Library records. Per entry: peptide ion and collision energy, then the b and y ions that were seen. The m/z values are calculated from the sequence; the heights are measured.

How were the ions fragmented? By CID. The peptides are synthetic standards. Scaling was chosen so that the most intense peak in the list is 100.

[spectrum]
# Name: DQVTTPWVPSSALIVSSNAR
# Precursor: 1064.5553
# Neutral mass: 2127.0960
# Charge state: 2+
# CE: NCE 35
m/z (Th)	Relative intensity	Annotation
343.161	2	b3
360.199	1	y3
444.209	1	b4
447.231	1	y4
509.288	5	y10 2+
534.263	8	y5
545.257	2	b5
601.330	1	y12 2+
633.331	8	y6
642.309	1	b6
743.904	1	y14 2+
746.416	4	y7
792.431	10	y15 2+
828.389	3	b7
842.954	6	y16 2+
859.500	3	y8
893.478	4	y17 2+
927.457	25	b8
930.537	1	y9
1007.042	1	y19 2+
1017.569	1	y10
1024.510	1	b9
1104.601	1	y11
1111.542	1	b10
1198.574	1	b11
1201.654	100	y12
1269.611	1	b12
1300.722	11	y13
1382.695	2	b13
1486.801	1	y14
1495.779	4	b14
1583.854	55	y15
1594.848	5	b15
1681.880	1	b16
1684.902	3	y16
1768.912	1	b17
1785.949	2	y17
1882.954	1	b18
1885.018	1	y18
1953.992	1	b19

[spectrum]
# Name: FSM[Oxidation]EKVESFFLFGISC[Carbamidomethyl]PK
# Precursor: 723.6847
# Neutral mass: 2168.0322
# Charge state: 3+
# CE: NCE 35
m/z (Th)	Relative intensity	Annotation
235.108	1	b2
244.166	4	y2
246.118	1	y4 2+
320.144	1	b5 2+
331.171	1	y6 2+
382.143	1	b3
404.196	46	y3
434.199	1	b7 2+
461.247	2	y8 2+
491.228	17	y4
511.186	2	b4
534.781	2	y9 2+
551.250	5	b9 2+
604.312	13	y5
608.315	4	y10 2+
624.784	13	b10 2+
639.281	7	b5
651.831	5	y11 2+
661.334	40	y6
681.326	33	b11 2+
716.352	3	y12 2+
738.349	2	b6
754.860	11	b12 2+
765.887	2	y13 2+
783.371	18	b13 2+
808.402	23	y7
839.913	25	b14 2+
867.392	4	b7
883.429	100	b15 2+
894.455	2	y15 2+
921.486	8	y8
954.424	9	b8
963.444	18	b16 2+
967.973	2	y16 2+
1011.489	2	y17 2+
1068.555	2	y9
1101.492	3	b9
1215.623	1	y10
1248.561	2	b10
1361.645	2	b11
1431.698	1	y12

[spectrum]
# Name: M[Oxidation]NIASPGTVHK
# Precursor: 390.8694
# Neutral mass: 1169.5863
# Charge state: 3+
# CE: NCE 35
m/z (Th)	Relative intensity	Annotation
142.589	1	y2 2+
147.113	8	y1
192.124	1	y3 2+
242.648	3	y4 2+
262.086	29	b2
271.158	2	y5 2+
284.172	5	y2
319.685	100	y6 2+
363.201	72	y7 2+
375.170	40	b3
383.240	8	y3
398.719	47	y8 2+
446.207	28	b4
455.261	62	y9 2+
484.288	10	y4
512.283	30	y10 2+
512.748	30	b10 2+
533.239	13	b5
541.309	16	y5
630.292	1	b6
638.362	19	y6
687.313	1	b7
725.394	5	y7
788.361	1	b8
796.431	4	y8

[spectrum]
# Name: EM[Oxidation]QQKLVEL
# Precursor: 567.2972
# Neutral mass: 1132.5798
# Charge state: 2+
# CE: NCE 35
m/z (Th)	Relative intensity	Annotation
261.145	28	y2
277.085	2	b2
331.152	1	b5 2+
360.213	8	y3
387.694	8	b6 2+
405.144	2	b3
437.229	9	b7 2+
473.297	4	y4
501.750	100	b8 2+
502.776	3	y8 2+
533.202	4	b4
601.392	9	y5
661.297	3	b5
729.451	4	y6
774.381	14	b6
857.509	6	y7
873.450	84	b7
1002.492	5	b8
1004.544	1	y8